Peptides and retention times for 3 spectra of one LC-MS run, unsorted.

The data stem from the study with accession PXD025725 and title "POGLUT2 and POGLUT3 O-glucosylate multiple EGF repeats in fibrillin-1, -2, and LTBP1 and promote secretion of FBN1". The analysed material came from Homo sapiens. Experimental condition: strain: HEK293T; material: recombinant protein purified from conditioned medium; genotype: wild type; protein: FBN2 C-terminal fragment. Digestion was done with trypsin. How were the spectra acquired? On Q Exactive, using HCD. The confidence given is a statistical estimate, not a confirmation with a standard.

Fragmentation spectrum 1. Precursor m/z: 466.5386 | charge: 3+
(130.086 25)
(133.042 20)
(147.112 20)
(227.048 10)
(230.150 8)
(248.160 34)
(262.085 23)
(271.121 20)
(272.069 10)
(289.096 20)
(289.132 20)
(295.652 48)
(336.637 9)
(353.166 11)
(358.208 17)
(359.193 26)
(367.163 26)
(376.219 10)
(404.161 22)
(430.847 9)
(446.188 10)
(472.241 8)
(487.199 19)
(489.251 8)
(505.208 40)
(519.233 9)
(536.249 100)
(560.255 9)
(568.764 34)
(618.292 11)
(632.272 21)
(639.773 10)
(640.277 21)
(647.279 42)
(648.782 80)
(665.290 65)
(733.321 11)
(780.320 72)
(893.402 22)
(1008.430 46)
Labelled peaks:
147.112	y1
248.160	y2
376.219	y3
536.249	y4
665.290	y5
780.320	y6
893.402	y7
1008.430	y8
568.764	y9^2+
648.782	y10^2+
262.085	b2
505.208	b4
618.292	b5
733.321	b6
367.163	b6^2+
130.086	y1-NH3
230.150	y2-H2O
358.208	y3-H2O
359.193	y3-NH3
647.279	y5-H2O
560.255	y9-NH3^2+
639.773	y10-H2O^2+
487.199	b4-H2O
289.096	int C(cam)Q
289.132	int C(cam)K
404.161	int C(cam)KD
472.241	int KDLD
133.042	C(cam) immonium
Match: TC(cam)KDLDEC(cam)QTK
ID confidence: 0.99
Next best: nothing close
RT (min): 9.4

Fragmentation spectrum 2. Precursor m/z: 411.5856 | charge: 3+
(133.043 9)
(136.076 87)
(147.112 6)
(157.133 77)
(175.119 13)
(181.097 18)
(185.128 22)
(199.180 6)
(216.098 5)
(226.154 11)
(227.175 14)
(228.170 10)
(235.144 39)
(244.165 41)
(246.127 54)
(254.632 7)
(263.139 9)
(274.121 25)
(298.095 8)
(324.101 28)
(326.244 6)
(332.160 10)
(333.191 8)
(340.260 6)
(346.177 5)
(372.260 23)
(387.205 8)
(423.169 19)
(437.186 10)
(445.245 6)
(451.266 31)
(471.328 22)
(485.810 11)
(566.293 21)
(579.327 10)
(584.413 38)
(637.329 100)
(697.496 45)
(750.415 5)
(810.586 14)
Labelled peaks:
147.112	y1
244.165	y2
372.260	y3
471.328	y4
584.413	y5
697.496	y6
810.586	y7
485.810	y8^2+
263.139	b2
423.169	b3
226.154	y2-H2O
235.144	a2
326.244	int ILV
340.260	int IIL
387.205	int C(cam)II
437.186	int YC(cam)I
133.043	C(cam) immonium
136.076	Y immonium
Match: VYC(cam)IILVKPK
ID confidence: 0.99
Next best: nothing close
RT (min): 18.5

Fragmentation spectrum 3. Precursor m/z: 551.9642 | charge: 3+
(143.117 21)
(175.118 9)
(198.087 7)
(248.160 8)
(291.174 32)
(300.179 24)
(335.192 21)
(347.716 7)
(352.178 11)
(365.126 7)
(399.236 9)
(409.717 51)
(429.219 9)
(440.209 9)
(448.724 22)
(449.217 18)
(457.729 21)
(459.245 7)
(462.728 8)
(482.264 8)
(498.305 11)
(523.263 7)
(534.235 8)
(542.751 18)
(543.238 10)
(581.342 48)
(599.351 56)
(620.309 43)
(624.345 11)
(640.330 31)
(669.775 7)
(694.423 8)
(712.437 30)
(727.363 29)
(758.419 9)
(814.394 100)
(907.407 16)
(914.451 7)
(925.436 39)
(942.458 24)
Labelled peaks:
248.160	y2
335.192	y3
482.264	y4
640.330	y6
727.363	y7
814.394	y8
942.458	y9
399.236	b4
498.305	b5
599.351	b6
300.179	b6^2+
712.437	b7
925.436	y9-NH3
462.728	y9-H2O^2+
581.342	b6-H2O
291.174	b6-H2O^2+
694.423	b7-H2O
347.716	b7-H2O^2+
Match: KAAQVTIQSSGTFSTK
ID confidence: 0.99
Next best: nothing close
RT (min): 14.9